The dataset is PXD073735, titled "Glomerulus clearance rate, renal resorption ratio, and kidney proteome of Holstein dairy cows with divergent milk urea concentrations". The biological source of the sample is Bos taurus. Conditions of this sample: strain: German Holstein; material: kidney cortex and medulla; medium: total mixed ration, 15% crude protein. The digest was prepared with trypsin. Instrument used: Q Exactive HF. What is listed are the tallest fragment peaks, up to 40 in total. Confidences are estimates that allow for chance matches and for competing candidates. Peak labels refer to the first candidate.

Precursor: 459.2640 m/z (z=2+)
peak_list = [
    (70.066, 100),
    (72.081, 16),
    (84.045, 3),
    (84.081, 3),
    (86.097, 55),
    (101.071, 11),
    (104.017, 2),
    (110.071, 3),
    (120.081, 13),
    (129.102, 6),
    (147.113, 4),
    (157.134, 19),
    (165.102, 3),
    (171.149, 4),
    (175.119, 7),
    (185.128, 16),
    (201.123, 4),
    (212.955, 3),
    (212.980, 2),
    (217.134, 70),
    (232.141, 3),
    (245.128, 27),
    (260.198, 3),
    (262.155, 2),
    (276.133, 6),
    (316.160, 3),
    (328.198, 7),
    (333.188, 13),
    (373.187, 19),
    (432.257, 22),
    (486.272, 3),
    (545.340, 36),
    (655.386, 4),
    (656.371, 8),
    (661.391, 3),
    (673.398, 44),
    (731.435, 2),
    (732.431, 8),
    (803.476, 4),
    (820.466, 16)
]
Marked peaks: imm P (70.066) | imm V (72.081) | imm Q-NH3 (84.045) | imm L/I (86.097) | imm Q (101.071) | imm F (120.081) | y1 (175.119) | VT internal (201.123) | a2 (217.134) | y2 (232.141) | b2 (245.128) | FQ internal (276.133) | y3-NH3 (316.160) | y6-H2O^2 (328.198) | y3 (333.188) | b3 (373.187) | y4 (432.257) | b4 (486.272) | y5 (545.340) | y6-H2O (655.386) | y6-NH3 (656.371) | y6 (673.398) | y7 (820.466)
Candidate: PFQLVTGR
P(correct): 99%
Molecular formula: C42H68N12O11
Intensity explained: 85%
Protein's organism: Bos taurus
Observed mass: 916.513 Da
Order taken from the database: none